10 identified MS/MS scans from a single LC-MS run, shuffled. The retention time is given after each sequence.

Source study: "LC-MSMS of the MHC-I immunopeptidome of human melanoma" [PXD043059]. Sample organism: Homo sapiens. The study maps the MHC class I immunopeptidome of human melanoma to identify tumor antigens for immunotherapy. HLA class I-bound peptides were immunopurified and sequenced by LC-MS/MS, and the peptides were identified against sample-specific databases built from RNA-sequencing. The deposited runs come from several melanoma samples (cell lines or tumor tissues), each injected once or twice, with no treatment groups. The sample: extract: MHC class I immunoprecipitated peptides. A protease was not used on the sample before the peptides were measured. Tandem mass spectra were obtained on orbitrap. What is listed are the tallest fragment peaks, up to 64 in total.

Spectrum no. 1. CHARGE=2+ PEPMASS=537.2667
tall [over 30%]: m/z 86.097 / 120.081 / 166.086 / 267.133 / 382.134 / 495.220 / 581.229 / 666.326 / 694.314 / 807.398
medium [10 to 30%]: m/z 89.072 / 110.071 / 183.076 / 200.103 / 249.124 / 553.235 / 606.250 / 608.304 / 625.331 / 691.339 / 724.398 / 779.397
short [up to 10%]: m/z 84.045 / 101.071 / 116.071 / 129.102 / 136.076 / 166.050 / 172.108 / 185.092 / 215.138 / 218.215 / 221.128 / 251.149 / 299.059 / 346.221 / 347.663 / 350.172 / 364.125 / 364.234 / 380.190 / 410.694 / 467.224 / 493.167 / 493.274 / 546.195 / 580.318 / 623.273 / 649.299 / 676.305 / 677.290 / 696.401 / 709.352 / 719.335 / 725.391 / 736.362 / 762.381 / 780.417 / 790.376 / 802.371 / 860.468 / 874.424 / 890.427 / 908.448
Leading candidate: AQDEHLITF 98%
Peaks accounted for: immonium E-H2O at 84.045 | immonium L/I at 86.097 | immonium Q at 101.071 | immonium H at 110.071 | immonium F at 120.081 | y1 at 166.086 | a2 at 172.108 | b2-NH3 at 183.076 | b2 at 200.103 | internal IT at 215.138 | y2-H2O at 249.124 | internal HL at 251.149 | y2 at 267.133 | b6^2 at 347.663 | internal DEH-H2O at 364.125 | internal HLI at 364.234 | internal EHL at 380.190 | internal DEH at 382.134 | internal EHLI at 493.274 | internal DEHL at 495.220 | a5 at 553.235 | b5 at 581.229 | b6-H2O at 676.305 | b6-NH3 at 677.290 | b6 at 694.314 | a7 at 779.397 | b7-NH3 at 790.376 | b7 at 807.398 | y7 at 874.424 | b8-H2O at 890.427 | b8 at 908.448
Elution time: 74.8 minutes

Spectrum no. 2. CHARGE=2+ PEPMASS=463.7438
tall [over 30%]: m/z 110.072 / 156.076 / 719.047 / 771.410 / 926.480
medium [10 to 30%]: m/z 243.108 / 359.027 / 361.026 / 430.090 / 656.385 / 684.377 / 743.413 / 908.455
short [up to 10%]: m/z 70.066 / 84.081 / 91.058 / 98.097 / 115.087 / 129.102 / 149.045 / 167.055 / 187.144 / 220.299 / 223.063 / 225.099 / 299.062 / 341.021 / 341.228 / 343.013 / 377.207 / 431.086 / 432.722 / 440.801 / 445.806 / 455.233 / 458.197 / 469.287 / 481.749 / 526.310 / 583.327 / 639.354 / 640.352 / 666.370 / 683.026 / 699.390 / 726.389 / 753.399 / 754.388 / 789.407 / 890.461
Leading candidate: RAIQGGTSH 99%
Peaks accounted for: immonium H at 110.072 | y1 at 156.076 | y2-H2O at 225.099 | y2 at 243.108 | b3 at 341.228 | b8-H2O^2 at 377.207 | precursor-NH3^2 at 455.233 | y5 at 458.197 | b4 at 469.287 | b5 at 526.310 | b6 at 583.327 | a7 at 656.385 | b7-H2O at 666.370 | b7 at 684.377 | a8 at 743.413 | b8-H2O at 753.399 | b8-NH3 at 754.388 | b8 at 771.410 | precursor at 926.480
Elution time: 13.2 minutes

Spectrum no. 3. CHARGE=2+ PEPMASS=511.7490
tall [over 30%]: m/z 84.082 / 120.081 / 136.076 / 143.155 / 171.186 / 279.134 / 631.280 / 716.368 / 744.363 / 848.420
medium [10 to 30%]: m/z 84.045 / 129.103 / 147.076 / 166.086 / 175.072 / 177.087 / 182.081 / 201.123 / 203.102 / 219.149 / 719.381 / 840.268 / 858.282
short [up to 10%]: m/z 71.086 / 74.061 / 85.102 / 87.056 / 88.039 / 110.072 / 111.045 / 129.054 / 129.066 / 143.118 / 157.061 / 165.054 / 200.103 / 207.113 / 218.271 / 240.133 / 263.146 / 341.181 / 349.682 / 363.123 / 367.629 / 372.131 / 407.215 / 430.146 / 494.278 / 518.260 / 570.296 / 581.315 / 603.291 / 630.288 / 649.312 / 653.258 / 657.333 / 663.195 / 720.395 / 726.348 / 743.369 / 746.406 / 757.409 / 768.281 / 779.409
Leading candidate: SSEGRNLPY 99%
Peaks accounted for: immonium E-H2O at 84.045 | immonium N at 87.056 | immonium Y at 136.076 | a2 at 147.076 | b2-H2O at 157.061 | b2 at 175.072 | y1 at 182.081 | y2 at 279.134 | b6 at 631.280 | a7 at 716.368 | y6 at 719.381 | b7-H2O at 726.348 | b7 at 744.363 | y7 at 848.420
Elution time: 44.6 minutes

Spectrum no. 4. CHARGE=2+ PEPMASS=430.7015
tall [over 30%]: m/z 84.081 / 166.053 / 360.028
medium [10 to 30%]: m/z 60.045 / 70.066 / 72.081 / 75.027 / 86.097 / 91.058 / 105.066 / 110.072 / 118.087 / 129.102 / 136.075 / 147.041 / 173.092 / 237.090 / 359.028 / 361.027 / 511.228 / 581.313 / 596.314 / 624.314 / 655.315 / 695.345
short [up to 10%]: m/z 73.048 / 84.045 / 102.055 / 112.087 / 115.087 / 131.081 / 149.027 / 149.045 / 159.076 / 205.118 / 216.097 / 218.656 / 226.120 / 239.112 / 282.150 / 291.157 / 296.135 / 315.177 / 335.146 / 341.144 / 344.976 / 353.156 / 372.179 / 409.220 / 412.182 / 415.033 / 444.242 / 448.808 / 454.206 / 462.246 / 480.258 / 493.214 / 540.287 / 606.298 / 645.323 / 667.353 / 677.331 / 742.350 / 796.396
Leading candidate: SQHTGLAM(ox) 99%
Peaks accounted for: a1 at 60.045 | immonium Q-NH3 at 84.045 | immonium L/I at 86.097 | y1-CH4SO at 102.055 | immonium H at 110.072 | y1 at 166.053 | y2-CH4SO at 173.092 | b2 at 216.097 | y2 at 237.090 | internal HTG at 296.135 | b3-H2O at 335.146 | b3 at 353.156 | internal HTGL at 409.220 | y5-CH4SO at 444.242 | b4 at 454.206 | b5-H2O at 493.214 | b5 at 511.228 | a6 at 596.314 | b6-H2O at 606.298 | b6 at 624.314 | a7 at 667.353 | b7-H2O at 677.331 | b7 at 695.345
Elution time: 23.7 minutes

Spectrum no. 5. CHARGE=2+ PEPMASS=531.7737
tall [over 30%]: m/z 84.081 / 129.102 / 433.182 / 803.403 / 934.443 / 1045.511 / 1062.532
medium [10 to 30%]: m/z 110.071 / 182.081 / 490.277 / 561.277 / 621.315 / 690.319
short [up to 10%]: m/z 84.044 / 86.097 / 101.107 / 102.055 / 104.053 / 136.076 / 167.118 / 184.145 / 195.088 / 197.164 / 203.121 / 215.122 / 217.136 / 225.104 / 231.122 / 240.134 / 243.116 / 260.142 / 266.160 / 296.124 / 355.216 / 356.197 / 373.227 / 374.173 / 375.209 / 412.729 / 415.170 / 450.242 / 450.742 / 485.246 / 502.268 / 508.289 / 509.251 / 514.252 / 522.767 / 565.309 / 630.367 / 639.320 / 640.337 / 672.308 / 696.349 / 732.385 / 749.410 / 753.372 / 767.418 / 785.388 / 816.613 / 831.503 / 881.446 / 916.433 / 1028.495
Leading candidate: KMIEKHGGY 99%
Peaks accounted for: immonium E-H2O at 84.044 | immonium K-NH3 at 84.081 | immonium L/I at 86.097 | a1 at 101.107 | immonium E at 102.055 | immonium M at 104.053 | immonium H at 110.071 | immonium Y at 136.076 | y1 at 182.081 | internal HG at 195.088 | b2-NH3 at 243.116 | b2 at 260.142 | internal KH at 266.160 | y3 at 296.124 | b3-H2O at 355.216 | b3-NH3 at 356.197 | b3 at 373.227 | internal MIE at 374.173 | b6-H2O^2 at 375.209 | b7^2 at 412.729 | y4-H2O at 415.170 | y4 at 433.182 | b4-NH3 at 485.246 | b4 at 502.268 | internal IEKH at 508.289 | precursor-H2O^2 at 522.767 | y5 at 561.277 | b5 at 630.367 | y6-H2O at 672.308 | y6 at 690.319 | b6-H2O at 749.410 | b6 at 767.418 | y7-H2O at 785.388 | y7 at 803.403 | y8-H2O at 916.433 | y8 at 934.443 | precursor at 1062.532
Elution time: 20.7 minutes

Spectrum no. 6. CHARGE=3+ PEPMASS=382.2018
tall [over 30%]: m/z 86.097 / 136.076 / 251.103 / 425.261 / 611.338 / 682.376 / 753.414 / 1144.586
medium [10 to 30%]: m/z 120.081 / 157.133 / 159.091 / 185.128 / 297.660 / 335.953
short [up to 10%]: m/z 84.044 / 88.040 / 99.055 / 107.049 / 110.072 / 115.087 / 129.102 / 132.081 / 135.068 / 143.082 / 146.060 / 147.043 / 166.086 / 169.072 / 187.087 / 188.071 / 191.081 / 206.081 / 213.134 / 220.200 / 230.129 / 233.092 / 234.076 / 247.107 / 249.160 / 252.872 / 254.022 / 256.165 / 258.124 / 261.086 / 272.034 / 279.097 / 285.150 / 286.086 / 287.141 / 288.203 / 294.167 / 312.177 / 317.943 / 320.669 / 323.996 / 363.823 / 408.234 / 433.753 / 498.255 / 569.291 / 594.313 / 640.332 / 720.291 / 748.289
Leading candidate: DYLAAWHRL 99%
Peaks accounted for: immonium L/I at 86.097 | a1 at 88.040 | immonium H at 110.072 | internal AA-CO at 115.087 | immonium Y at 136.076 | internal AA at 143.082 | internal LA-CO at 157.133 | immonium W at 159.091 | internal LA at 185.128 | y3^2 at 213.134 | internal AW-CO at 230.129 | a2 at 251.103 | internal LAA at 256.165 | internal AW at 258.124 | b2-H2O at 261.086 | b2 at 279.097 | y2 at 288.203 | internal HR at 294.167 | y4-NH3^2 at 297.660 | y3-NH3 at 408.234 | y3 at 425.261 | y7^2 at 433.753 | y4-NH3 at 594.313 | y4 at 611.338 | y5 at 682.376 | y6 at 753.414 | precursor at 1144.586
Elution time: 76.8 minutes

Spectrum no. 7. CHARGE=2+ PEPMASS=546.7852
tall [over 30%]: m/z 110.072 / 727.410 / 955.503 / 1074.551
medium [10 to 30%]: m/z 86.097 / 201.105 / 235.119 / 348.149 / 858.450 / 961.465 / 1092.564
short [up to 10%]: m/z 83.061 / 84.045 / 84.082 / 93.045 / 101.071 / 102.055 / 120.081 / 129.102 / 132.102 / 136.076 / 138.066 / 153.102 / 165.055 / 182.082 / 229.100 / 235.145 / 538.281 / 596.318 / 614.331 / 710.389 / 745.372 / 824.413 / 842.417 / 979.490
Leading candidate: HPMPRVNEI 99%
Peaks accounted for: immonium E-H2O at 84.045 | immonium L/I at 86.097 | immonium E at 102.055 | immonium H at 110.072 | y1 at 132.102 | internal PM-CO at 201.105 | internal PM at 229.100 | b2 at 235.119 | b3-H2O at 348.149 | internal PRVNE at 596.318 | y6-NH3 at 710.389 | y6 at 727.410 | y7 at 858.450 | y8 at 955.503 | b8 at 961.465 | precursor at 1092.564
Elution time: 47.6 minutes

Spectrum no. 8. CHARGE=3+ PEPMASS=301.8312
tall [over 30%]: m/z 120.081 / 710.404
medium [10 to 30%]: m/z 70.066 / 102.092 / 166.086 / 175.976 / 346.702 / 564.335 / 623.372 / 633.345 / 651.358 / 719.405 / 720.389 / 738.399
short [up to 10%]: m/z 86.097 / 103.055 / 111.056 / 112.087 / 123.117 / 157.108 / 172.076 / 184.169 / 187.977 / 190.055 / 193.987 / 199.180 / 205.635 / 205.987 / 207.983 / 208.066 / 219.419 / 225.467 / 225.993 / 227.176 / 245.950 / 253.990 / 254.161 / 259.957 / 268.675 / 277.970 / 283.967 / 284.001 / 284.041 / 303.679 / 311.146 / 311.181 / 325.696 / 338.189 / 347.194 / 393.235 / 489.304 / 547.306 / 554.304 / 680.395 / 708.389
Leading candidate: RPRPGSSF 99%
Peaks accounted for: immonium P at 70.066 | immonium R-NH3 at 112.087 | immonium F at 120.081 | y1 at 166.086 | b3^2 at 205.635 | b2 at 254.161 | internal RPG at 311.181 | b3-NH3 at 393.235 | b4-H2O at 489.304 | b5-NH3 at 547.306 | b5 at 564.335 | a7 at 710.404 | b7-H2O at 720.389 | b7 at 738.399
Elution time: 26.4 minutes

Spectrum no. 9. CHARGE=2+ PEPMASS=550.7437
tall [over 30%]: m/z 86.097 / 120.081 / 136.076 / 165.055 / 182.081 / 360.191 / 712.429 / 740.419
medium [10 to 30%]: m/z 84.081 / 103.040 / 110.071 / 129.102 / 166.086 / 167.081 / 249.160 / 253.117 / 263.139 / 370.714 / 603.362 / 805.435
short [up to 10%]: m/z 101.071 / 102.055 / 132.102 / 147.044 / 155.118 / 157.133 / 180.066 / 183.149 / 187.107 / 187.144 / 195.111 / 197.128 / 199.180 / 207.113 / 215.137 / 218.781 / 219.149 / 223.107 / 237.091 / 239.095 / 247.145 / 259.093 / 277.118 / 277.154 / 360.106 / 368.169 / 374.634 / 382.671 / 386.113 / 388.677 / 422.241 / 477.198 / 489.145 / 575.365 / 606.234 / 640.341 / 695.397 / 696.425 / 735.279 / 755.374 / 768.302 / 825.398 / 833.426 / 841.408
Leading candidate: FVDDEELAY 99%
Peaks accounted for: immonium L/I at 86.097 | immonium E at 102.055 | immonium F at 120.081 | immonium Y at 136.076 | y1 at 182.081 | a2 at 219.149 | b2 at 247.145 | y2 at 253.117 | internal DDE at 360.106 | b4 at 477.198 | internal DDEE at 489.145 | b5 at 606.234 | b6 at 735.279
Elution time: 75.2 minutes

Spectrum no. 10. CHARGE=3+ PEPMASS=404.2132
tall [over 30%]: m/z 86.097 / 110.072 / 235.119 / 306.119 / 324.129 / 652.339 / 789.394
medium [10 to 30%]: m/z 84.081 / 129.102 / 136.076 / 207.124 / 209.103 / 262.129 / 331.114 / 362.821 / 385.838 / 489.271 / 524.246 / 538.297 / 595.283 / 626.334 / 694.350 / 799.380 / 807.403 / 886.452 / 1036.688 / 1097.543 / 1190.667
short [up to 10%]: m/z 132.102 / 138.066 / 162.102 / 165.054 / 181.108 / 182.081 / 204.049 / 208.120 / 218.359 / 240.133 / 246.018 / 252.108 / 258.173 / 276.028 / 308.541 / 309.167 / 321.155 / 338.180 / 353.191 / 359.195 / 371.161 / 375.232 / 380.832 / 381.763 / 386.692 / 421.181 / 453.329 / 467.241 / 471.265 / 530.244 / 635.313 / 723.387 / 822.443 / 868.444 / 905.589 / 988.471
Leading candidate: IM(ox)QKVAGERY 99%
Peaks accounted for: immonium K-NH3 at 84.081 | immonium L/I at 86.097 | immonium Y at 136.076 | y1 at 182.081 | y2-NH3 at 321.155 | y2 at 338.180 | y8-NH3^2 at 467.241 | y4 at 524.246 | y5 at 595.283 | y6 at 694.350 | y7 at 822.443 | y9 at 1097.543
Elution time: 30.9 minutes